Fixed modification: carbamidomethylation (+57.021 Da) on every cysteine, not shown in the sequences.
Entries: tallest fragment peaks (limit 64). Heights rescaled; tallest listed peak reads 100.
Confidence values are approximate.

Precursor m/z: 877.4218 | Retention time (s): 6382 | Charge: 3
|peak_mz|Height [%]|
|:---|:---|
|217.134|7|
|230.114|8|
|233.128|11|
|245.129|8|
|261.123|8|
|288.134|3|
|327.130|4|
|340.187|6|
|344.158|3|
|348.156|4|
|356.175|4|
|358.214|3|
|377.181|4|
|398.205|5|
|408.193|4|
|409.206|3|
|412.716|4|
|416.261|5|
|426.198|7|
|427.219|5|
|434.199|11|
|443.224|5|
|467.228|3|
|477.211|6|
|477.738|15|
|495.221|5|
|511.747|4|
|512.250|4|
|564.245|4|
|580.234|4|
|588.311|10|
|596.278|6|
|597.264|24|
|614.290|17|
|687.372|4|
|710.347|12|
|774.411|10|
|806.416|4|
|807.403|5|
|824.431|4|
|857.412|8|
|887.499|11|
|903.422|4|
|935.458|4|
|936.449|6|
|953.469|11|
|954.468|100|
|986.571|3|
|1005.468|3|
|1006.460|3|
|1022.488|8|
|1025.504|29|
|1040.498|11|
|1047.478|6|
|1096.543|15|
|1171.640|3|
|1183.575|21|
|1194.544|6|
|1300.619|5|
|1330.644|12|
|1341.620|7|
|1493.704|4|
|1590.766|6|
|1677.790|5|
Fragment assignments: 377.181 y(3), 434.199 y(4), 597.264 y(5), 710.347 y(6), 857.412 y(7), 954.468 y(8), 477.738 y(8)^2, 1025.504 y(9), 1096.543 y(10), 1183.575 y(11), 1330.644 y(12), 1493.704 y(13), 1590.766 y(14), 1677.790 y(15), 230.114 b(2), 344.158 b(3), 443.224 b(4), 614.290 b(6), 824.431 b(8), 953.469 b(9), 1040.498 b(10), 1300.619 b(12), 580.234 y(5)-NH3, 327.130 b(3)-NH3, 426.198 b(4)-NH3, 596.278 b(6)-H2O, 806.416 b(8)-H2O, 807.403 b(8)-NH3, 935.458 b(9)-H2O, 936.449 b(9)-NH3, 1022.488 b(10)-H2O, 217.134 int(PF-CO), 233.128 int(PY-CO), 245.129 int(PF), 261.123 int(PY), 340.187 int(PLE), 348.156 int(SPY), 358.214 int(PFL), 408.193 int(PYF), 427.219 int(PLES), 495.221 int(SPYF)
Likeliest peptide: QTNVGNPLESPYFSAAPFLYGSDR, 99%
Modifications: none
Chemical formula: C119H172N30O38
Precursor error: -0.5 ppm
Share of listed intensity explained: 79%
Bond coverage: 18 of 23
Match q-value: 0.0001
Precursor neutral mass: 2629.244 Da
Residues whose order the peaks leave open: Q1-T2, G5-N6, P7-L8, S22-R24

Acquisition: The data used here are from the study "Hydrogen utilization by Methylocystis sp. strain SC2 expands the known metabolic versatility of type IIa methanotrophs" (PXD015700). The sample originates from Methylocystis hydrogenophila. Sample details: strain: SC2; material: cells. enzyme=trypsin. The peptides were measured on Q Exactive.